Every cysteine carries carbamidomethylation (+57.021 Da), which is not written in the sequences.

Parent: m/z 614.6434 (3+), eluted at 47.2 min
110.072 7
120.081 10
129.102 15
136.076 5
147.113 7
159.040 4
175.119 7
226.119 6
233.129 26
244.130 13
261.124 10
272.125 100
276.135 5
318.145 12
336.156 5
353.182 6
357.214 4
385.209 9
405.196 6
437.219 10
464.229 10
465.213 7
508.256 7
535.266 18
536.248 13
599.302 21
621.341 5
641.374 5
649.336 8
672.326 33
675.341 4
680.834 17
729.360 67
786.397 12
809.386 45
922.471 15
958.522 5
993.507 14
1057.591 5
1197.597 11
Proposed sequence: [+43.0058]-DLLPYGFAIHHAGMTR, probability 0.99
Bonds covered: 12 of 15 | Protein: U5 small nuclear ribonucleoprotein 200 kDa helicase (SNRNP200, O75643) | Location: 776-791 | Order not shown by the fragments: G6-F7, G13-T15
Interpreted peaks: b2+ (272.125), y13++ (729.360), y7+ (809.386), y6+ (672.326), PY-CO internal (233.129), y11++ (599.302), y5+ (535.266), y12++ (680.834), y8+ (922.471), y9+ (993.507), PYGFA internal (536.248), a2+ (244.130), PYG internal (318.145), y11+ (1197.597), PY internal (261.124), y4+ (464.229), F immonium (120.081), b3+ (385.209), PYGFAI internal (649.336), H immonium (110.072), y1+ (175.119), PYGF internal (465.213), y7++ (405.196), Y immonium (136.076), GFA internal (276.135), b1+ (159.040), a3+ (357.214)

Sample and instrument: Organism: Homo sapiens. The sample: clinical group: histologically normal; time: adult; material: CD4+ T cells; extract: basic reversed-phase peptide fractionation; method: basic reversed-phase fractionation, LTQ Orbitrap Velos; fraction: 01. Proteins were subjected to digestion with trypsin. The method of fragmentation was HCD.